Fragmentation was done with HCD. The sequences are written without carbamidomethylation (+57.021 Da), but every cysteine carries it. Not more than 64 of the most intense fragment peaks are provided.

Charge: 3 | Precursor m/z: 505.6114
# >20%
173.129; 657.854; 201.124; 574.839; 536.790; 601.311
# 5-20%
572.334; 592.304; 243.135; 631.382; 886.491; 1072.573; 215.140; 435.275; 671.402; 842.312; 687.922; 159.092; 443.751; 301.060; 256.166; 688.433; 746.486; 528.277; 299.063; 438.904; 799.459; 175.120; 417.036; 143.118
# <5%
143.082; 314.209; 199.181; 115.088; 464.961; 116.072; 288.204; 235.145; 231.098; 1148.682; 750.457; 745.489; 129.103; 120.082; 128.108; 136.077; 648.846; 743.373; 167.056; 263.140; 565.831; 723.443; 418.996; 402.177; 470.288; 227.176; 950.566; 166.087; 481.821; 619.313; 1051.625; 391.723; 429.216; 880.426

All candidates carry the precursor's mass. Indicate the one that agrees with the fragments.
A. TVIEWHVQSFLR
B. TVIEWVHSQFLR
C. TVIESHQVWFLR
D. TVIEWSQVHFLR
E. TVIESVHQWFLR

(D)

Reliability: confident, 99%
What each peak is:
y1 175.120
y2 288.204
y3 435.275
y4 572.334
y5 671.402
y6 799.459
y7 886.491
y7(2+) 443.751
y8 1072.573
y8(2+) 536.790
y9(2+) 601.311
y10(2+) 657.854
y10(3+) 438.904
b2 201.124
b3 314.209
y6-NH3(2+) 391.723
y8-NH3(2+) 528.277
y9-H2O(2+) 592.304
y10-H2O(2+) 648.846
a2 173.129
internal-IE-CO 215.140
internal-IE 243.135
internal-WSQ 402.177
internal-IEW 429.216
immonium F 120.082
immonium W 159.092